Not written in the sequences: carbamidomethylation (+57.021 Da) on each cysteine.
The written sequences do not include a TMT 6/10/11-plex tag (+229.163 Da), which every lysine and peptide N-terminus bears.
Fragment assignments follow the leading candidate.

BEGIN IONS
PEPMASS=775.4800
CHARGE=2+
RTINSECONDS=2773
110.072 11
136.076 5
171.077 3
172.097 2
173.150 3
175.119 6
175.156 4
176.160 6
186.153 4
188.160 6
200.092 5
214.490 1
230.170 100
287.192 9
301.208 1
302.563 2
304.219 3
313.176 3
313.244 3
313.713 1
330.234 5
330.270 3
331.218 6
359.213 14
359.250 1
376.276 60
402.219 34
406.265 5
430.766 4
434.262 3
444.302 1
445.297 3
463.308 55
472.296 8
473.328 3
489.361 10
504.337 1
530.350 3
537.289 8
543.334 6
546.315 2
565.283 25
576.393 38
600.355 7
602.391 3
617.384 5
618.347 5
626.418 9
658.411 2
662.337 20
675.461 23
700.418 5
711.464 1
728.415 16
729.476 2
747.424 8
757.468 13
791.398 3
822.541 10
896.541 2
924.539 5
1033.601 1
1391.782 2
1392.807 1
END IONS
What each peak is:
110.072: imm H
230.170: whole tag
331.218: a1
359.213: b1
359.250: y1-NH3
376.276: y1
444.302: a2
472.296: b2
489.361: y2
543.334: b3
600.355: b4
626.418: y3
700.418: a5
728.415: b5
822.541: y5
896.541: a7
924.539: b7
Ranked matches:
1) ELAGQPVHLK (99%)
Modified residues: only the fixed ones; Theoretical neutral mass: 1548.9394 Da; Mass error: +3.9 ppm; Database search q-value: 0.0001; Neutral mass: 1548.945 Da; Order not fixed by the main ion series: P6-V7

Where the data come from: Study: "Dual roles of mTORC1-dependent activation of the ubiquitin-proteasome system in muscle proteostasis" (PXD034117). The sample analysed here came from Mus musculus. Sample details: material: skeletal muscle. The digesting enzyme was trypsin. Mass spectrometer: Q Exactive HF.